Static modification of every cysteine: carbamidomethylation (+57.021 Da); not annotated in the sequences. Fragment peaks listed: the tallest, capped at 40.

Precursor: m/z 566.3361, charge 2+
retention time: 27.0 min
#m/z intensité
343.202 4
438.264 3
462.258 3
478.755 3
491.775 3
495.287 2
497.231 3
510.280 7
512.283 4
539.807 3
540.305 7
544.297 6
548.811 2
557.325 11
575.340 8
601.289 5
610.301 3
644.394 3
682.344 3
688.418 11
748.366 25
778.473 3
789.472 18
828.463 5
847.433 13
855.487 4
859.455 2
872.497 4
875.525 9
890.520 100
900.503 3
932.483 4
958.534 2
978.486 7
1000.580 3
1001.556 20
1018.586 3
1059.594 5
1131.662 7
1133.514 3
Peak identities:
y4	462.258
y5	575.340
y6	688.418
y7	789.472
y8	890.520
y9	1018.586
b3	343.202
b5	557.325
y8-H2O	872.497
y9-H2O	1000.580
y9-NH3	1001.556
b5-NH3	540.305
precursor	1131.662
Possible peptides:
  LQTTLLDVTK: 99%
PTMs: none
Cleavages seen: 6 of 9
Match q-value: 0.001
Neutral mass: 1130.658 Da
Order taken from the database: D7-K10

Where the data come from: Protein cleavage by trypsin. Instrument = timsTOF Pro.